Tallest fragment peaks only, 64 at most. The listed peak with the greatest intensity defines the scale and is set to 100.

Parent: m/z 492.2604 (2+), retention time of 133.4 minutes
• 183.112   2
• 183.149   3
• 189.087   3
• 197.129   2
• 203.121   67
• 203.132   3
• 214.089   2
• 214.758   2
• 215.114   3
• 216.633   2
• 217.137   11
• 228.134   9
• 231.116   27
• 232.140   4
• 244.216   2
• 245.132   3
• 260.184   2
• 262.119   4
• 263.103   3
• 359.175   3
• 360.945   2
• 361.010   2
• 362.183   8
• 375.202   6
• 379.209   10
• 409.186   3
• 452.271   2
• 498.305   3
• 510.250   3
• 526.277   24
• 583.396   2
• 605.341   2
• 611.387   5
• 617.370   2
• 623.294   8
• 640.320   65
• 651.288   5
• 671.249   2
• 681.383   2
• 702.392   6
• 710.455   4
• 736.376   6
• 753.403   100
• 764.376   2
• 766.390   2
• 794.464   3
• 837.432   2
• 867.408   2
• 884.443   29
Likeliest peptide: VMINFFGR 0.99
Calculated monoisotopic mass: 982.5059 Da
Share of listed intensity explained: 83%
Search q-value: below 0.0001
Protein match: Transcription termination/antitermination protein NusG (nusG, Q8KG20)
Protein positions: 168-175
Precursor neutral mass: 982.506 Da
Order not fixed by the main ion series: G7-R8
Fragment ions:
• 183.112   2 ?
• 183.149   3 ?
• 189.087   3 ?
• 197.129   2 ?
• 203.121   67 a_2
• 203.132   3 ?
• 214.089   2 ?
• 214.758   2 ?
• 215.114   3 y_2-NH3
• 216.633   2 ?
• 217.137   11 internal-MI-CO
• 228.134   9 internal-IN
• 231.116   27 b_2
• 232.140   4 y_2
• 244.216   2 ?
• 245.132   3 internal-MI
• 260.184   2 ?
• 262.119   4 internal-NF
• 263.103   3 ?
• 359.175   3 internal-MIN
• 360.945   2 ?
• 361.010   2 ?
• 362.183   8 y_3-NH3
• 375.202   6 internal-INF
• 379.209   10 y_3
• 409.186   3 internal-NFF
• 452.271   2 ?
• 498.305   3 ?
• 510.250   3 ?
• 526.277   24 y_4
• 583.396   2 ?
• 605.341   2 ?
• 611.387   5 ?
• 617.370   2 ?
• 623.294   8 y_5-NH3
• 640.320   65 y_5
• 651.288   5 ?
• 671.249   2 ?
• 681.383   2 ?
• 702.392   6 ?
• 710.455   4 ?
• 736.376   6 y_6-NH3
• 753.403   100 y_6
• 764.376   2 ?
• 766.390   2 ?
• 794.464   3 ?
• 837.432   2 ?
• 867.408   2 ?
• 884.443   29 y_7

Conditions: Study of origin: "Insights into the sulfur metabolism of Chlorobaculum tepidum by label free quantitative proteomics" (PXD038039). Organism: Chlorobaculum tepidum TLS. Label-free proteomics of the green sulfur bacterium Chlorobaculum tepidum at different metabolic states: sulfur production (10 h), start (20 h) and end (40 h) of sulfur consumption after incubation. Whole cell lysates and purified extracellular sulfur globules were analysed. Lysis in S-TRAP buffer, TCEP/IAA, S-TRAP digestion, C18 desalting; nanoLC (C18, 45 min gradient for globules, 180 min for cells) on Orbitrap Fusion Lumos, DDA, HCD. The protease used was trypsin. The fragmentation method was HCD.